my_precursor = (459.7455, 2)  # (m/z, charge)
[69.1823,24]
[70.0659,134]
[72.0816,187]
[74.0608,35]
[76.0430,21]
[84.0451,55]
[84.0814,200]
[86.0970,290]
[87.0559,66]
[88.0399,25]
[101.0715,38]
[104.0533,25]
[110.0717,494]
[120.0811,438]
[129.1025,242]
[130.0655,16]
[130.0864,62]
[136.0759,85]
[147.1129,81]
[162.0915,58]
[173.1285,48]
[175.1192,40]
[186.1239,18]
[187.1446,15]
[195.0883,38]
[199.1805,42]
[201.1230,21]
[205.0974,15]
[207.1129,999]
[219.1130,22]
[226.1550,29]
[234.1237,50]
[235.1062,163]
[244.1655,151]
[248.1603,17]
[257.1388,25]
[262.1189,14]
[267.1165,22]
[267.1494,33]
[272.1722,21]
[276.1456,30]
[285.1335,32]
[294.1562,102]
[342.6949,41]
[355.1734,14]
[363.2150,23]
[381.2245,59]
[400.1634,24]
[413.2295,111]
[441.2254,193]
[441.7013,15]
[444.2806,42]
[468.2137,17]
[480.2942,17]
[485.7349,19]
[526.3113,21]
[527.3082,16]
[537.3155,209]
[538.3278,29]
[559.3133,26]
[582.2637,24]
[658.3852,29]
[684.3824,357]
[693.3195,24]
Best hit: SFFGVHPK
Certainty: 99%
Not ruled out: -
Formula: C45H63N11O10 | Monoisotopic mass: 917.4759 Da | Precursor mass error: +0.6 ppm | Organism: Homo sapiens | Precursor neutral mass: 917.476 Da | Termini: one end was not made by the enzyme
Assignments: 147.1129 -> y1, 244.1655 -> y2, 381.2245 -> y3, 480.2942 -> y4, 537.3155 -> y5, 684.3824 -> y6, 342.6949 -> y6²⁺, 235.1062 -> b2, 129.1025 -> y1-H2O, 130.0864 -> y1-NH3, 226.1550 -> y2-H2O, 363.2150 -> y3-H2O, 207.1129 -> a2, 205.0974 -> int. FG, 294.1562 -> int. GVH, 441.2254 -> int. FGVH, 70.0659 -> imm. P, 72.0816 -> imm. V, 84.0814 -> imm. K-NH3, 110.0717 -> imm. H, 120.0811 -> imm. F

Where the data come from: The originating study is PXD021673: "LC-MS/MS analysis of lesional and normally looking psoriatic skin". Species of origin: Homo sapiens. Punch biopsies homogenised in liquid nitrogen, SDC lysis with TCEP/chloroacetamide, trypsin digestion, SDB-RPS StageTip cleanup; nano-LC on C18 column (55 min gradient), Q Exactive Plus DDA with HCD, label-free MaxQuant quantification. Sample conditions: material: healthy skin; clinical group: healthy volunteer. Proteolytic enzyme: trypsin. How were the ions fragmented? By HCD.